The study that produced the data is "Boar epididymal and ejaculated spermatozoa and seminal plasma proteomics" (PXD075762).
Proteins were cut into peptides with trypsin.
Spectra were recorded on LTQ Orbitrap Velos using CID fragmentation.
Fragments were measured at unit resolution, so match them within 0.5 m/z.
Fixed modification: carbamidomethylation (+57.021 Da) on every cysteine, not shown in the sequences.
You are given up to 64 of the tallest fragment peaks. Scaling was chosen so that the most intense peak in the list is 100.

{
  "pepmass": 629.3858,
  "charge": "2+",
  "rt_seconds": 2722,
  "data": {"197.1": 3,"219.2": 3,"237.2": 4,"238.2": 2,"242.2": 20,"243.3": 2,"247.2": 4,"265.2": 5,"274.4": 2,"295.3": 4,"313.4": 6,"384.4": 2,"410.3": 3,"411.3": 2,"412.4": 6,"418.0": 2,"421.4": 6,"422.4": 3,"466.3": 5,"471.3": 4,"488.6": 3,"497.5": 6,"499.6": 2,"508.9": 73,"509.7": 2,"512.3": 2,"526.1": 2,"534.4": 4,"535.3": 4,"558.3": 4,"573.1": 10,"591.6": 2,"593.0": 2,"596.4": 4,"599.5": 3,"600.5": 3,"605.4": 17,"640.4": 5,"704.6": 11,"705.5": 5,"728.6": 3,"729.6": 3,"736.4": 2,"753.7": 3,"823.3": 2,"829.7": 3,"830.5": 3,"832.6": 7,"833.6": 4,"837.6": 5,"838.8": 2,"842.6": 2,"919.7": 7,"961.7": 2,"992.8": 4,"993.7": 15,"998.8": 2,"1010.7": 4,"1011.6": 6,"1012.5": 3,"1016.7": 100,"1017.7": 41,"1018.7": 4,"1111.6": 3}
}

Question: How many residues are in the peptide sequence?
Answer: The peptide is 11 residues long.

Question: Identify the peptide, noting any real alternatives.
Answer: LKPSQVALFVR
Match confidence: 0.99

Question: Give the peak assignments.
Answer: 242.2 = b_2, 274.4 = y_2, 421.4 = y_3, 508.9 = y_9++, 534.4 = y_4, 573.1 = y_10++, 605.4 = y_5, 704.6 = y_6, 705.5 = y_6 iso1, 832.6 = y_7, 833.6 = y_7 iso1, 837.6 = b_8, 838.8 = b_8 iso1, 919.7 = y_8, 998.8 = y_9-H2O, 1016.7 = y_9, 1017.7 = y_9 iso1

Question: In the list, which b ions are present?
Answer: b2 and b8.